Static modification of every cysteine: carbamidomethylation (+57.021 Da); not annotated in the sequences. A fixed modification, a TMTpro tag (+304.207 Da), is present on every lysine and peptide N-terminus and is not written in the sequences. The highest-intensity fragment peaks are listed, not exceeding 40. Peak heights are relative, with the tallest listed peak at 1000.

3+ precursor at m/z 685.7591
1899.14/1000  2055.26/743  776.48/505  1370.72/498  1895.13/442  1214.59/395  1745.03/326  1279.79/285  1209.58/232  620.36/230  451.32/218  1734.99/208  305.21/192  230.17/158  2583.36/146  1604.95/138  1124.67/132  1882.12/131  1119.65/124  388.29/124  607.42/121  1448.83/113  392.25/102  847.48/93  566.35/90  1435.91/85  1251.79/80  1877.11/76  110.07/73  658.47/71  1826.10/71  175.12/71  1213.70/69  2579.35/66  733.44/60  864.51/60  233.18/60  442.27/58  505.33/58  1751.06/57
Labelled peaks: 451.32: y1 +K | 566.35: y2 +D | 776.48: y4 +PI | 1435.91: y7 +LNK | 392.25: b1 +S | 505.33: b2 +I | 620.36: b3 +D | 733.44: b4 +L | 847.48: b5 +N | 1279.79: b6 +K | 1604.95: b9 +PID | 1251.79: a6 | 2055.26: precursor | 305.21: tag ion
Candidate sequences:
1) SIDLNKPIDK: high
Molecular formula: C74[13C]21H162N16[15N]6O26
Precursor error: -0.1 ppm
Explained intensity: 37%
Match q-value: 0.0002
Protein's organism: Rattus norvegicus
Precursor neutral mass: 2054.255 Da
Order taken from the database: P7-I8

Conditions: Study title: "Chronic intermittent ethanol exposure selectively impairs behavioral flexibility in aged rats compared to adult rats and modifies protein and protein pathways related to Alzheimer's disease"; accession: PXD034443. This sample is of Rattus norvegicus origin. The sample: material: hippocampus; time: young adult (8 weeks old at start); tmt mix: ethanol gavage and water gavage rats; fraction: 10. The proteins were cleaved with trypsin. Data acquired on Q Exactive HF.